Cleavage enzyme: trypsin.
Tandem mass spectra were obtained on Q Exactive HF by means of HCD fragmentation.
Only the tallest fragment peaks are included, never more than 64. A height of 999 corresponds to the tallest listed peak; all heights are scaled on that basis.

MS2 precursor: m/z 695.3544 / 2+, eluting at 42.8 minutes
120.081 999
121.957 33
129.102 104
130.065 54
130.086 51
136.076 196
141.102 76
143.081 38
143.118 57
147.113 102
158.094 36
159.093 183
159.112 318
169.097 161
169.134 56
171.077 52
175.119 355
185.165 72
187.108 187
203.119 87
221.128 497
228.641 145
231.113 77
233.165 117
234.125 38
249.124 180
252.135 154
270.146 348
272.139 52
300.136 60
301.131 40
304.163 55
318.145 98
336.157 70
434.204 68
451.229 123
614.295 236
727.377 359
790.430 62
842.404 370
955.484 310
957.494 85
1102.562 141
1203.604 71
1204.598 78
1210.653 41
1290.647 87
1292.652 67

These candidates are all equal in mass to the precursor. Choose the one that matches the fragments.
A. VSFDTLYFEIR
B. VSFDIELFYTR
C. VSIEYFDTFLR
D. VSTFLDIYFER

Option D. Series b and y, matched ions: 5 for A, 4 for B, 4 for C and 11 for D.

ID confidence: almost certain, 99%
Interpreted peaks: Imm-F (120.081), Imm-Y (136.076), y1-NH3 (158.094), a2 (159.112), b2-H2O (169.097), y1 (175.119), b2 (187.108), int TF-CO (221.128), int TF-H2O (231.113), int TF (249.124), b3-H2O (270.146), y2 (304.163), int STF-H2O (318.145), int STF (336.157), y3-NH3 (434.204), y3 (451.229), y4 (614.295), y5 (727.377), y6 (842.404), y7 (955.484), y8 (1102.562), y9 (1203.604), y9 isotope (1204.598), y10 (1290.647)